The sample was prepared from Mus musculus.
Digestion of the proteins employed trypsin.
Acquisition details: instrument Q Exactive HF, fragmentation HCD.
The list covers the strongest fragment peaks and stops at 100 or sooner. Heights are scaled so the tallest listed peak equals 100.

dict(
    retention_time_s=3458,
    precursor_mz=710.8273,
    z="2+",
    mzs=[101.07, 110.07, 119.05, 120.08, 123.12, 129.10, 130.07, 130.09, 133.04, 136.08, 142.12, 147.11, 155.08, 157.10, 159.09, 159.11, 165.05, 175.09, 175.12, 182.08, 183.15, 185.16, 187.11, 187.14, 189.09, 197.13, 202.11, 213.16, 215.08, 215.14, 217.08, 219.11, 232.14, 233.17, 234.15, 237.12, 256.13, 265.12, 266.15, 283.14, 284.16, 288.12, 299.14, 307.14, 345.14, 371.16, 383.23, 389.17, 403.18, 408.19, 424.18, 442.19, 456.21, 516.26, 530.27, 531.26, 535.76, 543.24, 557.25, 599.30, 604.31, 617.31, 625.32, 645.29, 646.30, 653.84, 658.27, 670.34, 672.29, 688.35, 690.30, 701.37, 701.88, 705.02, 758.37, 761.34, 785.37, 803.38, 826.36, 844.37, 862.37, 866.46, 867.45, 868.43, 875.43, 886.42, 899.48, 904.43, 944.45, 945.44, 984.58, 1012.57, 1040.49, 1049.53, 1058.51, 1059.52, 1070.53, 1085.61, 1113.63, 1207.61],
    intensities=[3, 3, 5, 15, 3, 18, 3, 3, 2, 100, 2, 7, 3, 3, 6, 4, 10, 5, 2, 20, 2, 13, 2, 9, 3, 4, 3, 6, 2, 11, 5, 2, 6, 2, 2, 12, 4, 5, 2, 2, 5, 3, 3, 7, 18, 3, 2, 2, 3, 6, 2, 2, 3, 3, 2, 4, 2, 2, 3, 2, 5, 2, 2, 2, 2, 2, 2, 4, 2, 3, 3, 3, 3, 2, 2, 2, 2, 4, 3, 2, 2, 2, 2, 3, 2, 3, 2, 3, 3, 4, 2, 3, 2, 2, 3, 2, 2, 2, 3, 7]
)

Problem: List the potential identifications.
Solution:
#1 ITSVDTADTATYY, 0.99

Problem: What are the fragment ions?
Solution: 182.08 (y1 +Y) | 345.14 (y2 +Y) | 215.14 (b2 +IT) | 516.26 (b5 +SVD) | 617.31 (b6 +T) | 688.35 (b7 +A) | 803.38 (b8 +D) | 904.43 (b9 +T) | 197.13 (b2-H2O) | 284.16 (b3-H2O) | 383.23 (b4-H2O) | 599.30 (b6-H2O) | 670.34 (b7-H2O) | 785.37 (b8-H2O) | 886.42 (b9-H2O) | 1058.51 (b11-H2O) | 187.14 (a2) | 159.11 (int. SV-CO) | 187.11 (int. SV) | 189.09 (int. TS) | 217.08 (int. DT) | 237.12 (int. TY-CO) | 265.12 (int. TY) | 288.12 (int. DTA) | 389.17 (int. TADT) | 403.18 (int. TSVD) | 136.08 (Imm-Y)